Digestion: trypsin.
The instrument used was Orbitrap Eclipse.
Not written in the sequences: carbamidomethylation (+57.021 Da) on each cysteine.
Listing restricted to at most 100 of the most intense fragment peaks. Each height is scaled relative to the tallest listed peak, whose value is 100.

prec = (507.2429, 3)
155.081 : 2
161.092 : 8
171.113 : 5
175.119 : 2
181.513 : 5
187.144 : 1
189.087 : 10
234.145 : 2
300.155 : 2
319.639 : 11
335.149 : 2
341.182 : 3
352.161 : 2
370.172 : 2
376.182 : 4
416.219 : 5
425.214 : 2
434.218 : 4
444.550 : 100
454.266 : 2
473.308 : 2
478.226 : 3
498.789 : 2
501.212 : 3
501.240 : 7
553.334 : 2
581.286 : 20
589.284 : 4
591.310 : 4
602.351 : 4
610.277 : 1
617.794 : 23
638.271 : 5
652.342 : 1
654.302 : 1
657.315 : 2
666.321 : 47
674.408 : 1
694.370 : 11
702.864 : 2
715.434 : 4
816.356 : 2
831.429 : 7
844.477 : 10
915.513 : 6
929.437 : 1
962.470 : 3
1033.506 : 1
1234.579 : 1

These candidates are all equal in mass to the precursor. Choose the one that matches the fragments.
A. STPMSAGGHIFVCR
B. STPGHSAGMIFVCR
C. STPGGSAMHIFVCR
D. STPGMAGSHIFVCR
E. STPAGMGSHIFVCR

The answer is C. b and y ions with a match: 11 for A, 10 for B, 14 for C, 12 for D and 11 for E.

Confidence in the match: 99%
Explained peaks:
175.119,y1 +R
335.149,y2 +C
434.218,y3 +V
581.286,y4 +F
694.370,y5 +I
831.429,y6 +H
416.219,y6(2+)
962.470,y7 +M
1033.506,y8 +A
589.284,y10(2+) +GS
1234.579,y11 +G
617.794,y11(2+)
666.321,y12(2+) +P
444.550,y12(3+)
189.087,b2 +ST
657.315,y12-H2O(2+)
161.092,a2
501.240,p-H2O(3+)
155.081,int. PG
370.172,int. PGGSA
501.212,int. PGGSAM